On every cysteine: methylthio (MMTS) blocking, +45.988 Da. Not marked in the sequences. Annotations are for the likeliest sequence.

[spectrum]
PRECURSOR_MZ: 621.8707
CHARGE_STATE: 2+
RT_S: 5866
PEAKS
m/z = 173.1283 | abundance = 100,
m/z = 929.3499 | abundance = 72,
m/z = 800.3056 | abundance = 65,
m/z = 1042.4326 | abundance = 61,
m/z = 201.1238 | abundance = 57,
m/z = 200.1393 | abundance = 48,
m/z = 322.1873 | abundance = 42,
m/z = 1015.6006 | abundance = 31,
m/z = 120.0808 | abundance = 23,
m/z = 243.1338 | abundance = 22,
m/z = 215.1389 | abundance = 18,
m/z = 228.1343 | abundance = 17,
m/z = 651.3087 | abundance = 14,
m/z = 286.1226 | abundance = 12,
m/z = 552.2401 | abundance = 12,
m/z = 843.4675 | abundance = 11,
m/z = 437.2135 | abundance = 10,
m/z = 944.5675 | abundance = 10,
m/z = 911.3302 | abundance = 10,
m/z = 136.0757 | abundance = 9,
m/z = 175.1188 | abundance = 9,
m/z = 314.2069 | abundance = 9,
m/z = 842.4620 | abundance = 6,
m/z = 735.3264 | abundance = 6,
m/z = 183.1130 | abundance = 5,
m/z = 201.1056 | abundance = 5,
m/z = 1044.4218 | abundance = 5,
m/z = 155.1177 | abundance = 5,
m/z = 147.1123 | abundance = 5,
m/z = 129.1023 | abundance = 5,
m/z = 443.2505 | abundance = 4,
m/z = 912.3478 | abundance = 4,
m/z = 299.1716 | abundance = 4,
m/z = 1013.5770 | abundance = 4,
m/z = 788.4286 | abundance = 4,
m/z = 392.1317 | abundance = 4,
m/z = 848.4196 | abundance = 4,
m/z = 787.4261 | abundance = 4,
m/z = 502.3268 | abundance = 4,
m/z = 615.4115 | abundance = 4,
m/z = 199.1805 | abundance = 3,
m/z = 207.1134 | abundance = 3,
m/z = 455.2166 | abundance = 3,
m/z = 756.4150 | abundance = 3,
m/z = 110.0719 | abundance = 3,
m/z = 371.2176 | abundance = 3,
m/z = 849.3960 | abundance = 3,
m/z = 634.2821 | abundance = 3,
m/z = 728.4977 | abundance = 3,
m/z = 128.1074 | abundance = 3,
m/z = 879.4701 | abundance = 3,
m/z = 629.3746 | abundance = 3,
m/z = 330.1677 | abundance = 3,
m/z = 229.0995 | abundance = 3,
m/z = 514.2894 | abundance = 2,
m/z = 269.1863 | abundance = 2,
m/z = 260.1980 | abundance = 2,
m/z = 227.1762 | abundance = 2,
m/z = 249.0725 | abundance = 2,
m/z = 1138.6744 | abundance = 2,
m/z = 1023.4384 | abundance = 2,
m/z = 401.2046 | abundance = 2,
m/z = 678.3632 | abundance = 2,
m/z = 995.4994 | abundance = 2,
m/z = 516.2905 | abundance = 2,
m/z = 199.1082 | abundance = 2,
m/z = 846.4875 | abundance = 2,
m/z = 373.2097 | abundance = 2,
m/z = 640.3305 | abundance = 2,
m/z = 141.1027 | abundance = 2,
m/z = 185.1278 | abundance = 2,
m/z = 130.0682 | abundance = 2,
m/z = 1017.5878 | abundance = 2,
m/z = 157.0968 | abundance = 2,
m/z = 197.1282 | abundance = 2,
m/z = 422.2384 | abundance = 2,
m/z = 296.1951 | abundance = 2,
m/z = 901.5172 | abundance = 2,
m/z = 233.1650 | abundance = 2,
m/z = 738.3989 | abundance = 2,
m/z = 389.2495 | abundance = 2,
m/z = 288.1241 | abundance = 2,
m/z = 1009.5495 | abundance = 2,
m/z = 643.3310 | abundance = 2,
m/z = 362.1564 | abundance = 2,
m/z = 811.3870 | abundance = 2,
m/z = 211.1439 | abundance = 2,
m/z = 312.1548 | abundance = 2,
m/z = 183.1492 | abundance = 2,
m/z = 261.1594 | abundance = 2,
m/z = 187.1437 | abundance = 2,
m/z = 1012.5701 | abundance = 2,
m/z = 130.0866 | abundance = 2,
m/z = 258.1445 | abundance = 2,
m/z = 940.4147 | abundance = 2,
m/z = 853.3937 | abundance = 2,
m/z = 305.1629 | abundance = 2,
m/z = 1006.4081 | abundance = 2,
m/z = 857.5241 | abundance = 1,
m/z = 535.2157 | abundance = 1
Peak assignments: 200.1393 is a2 | 1015.6006 is y9 | 228.1343 is b2 | 944.5675 is y8 | 147.1123 is y1 | 129.1023 is y1-H2O | 299.1716 is b3 | 502.3268 is y4 | 615.4115 is y5 | 728.4977 is y6 | 260.1980 is y2 | 130.0866 is y1-NH3 | 857.5241 is y7
First choice: NIASEIILEIK
Match confidence: 90%
Formula: C56H99N13O18; Calculated monoisotopic mass: 1241.7231 Da; Matched intensity: 15%; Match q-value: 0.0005; Taxon: Rattus norvegicus; Neutral mass: 1241.727 Da; Order not shown by the fragments: N1-I2, L8-E9
Likely co-fragmented peptide: SIIECVDDFR, charge 2, m/z 621.78; its peaks: 175.1188 is y1 | 201.1238 is b2 | 314.2069 is b3 | 322.1873 is y2 | 437.2135 is y3 | 443.2505 is b4 | 552.2401 is y4 | 651.3087 is y5 | 800.3056 is y6 | 929.3499 is y7 | 1042.4326 is y8

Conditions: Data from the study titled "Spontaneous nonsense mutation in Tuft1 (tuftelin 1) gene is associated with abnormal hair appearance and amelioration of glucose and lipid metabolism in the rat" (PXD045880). The biological source of the sample is Rattus norvegicus. Digestion protease: trypsin. Mass spectrometer Orbitrap Exploris 480, fragmentation HCD.